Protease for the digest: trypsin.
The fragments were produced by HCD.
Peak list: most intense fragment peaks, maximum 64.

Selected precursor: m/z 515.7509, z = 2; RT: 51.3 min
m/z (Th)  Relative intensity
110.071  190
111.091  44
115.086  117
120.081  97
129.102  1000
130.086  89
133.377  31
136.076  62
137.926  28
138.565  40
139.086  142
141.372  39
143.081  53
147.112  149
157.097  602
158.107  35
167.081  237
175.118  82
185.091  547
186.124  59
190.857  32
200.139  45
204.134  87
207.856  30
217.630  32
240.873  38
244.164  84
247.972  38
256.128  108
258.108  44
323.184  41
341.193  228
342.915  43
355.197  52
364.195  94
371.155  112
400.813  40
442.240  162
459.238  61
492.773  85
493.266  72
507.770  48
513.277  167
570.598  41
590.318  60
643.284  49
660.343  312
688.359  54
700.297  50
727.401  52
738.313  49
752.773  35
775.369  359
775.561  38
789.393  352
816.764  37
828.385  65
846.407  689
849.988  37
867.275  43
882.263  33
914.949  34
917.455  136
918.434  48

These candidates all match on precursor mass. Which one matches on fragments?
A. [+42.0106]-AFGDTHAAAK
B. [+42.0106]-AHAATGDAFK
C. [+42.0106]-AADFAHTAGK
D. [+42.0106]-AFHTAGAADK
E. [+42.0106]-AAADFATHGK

E, [+42.0106]-AAADFATHGK.

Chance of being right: 99%
Labelled peaks: {"110.071": "imm(H)", "115.086": "internal AA-CO", "120.081": "imm(F)", "129.102": "y1-H2O", "130.086": "y1-NH3", "143.081": "internal AA", "147.112": "y1", "157.097": "a2", "167.081": "b2-H2O", "185.091": "b2", "186.124": "y2-H2O", "204.134": "y2", "256.128": "b3", "258.108": "internal AAD", "323.184": "y3-H2O", "341.193": "y3", "371.155": "b4", "442.240": "y4", "513.277": "y5", "660.343": "y6", "775.369": "y7", "846.407": "y8"}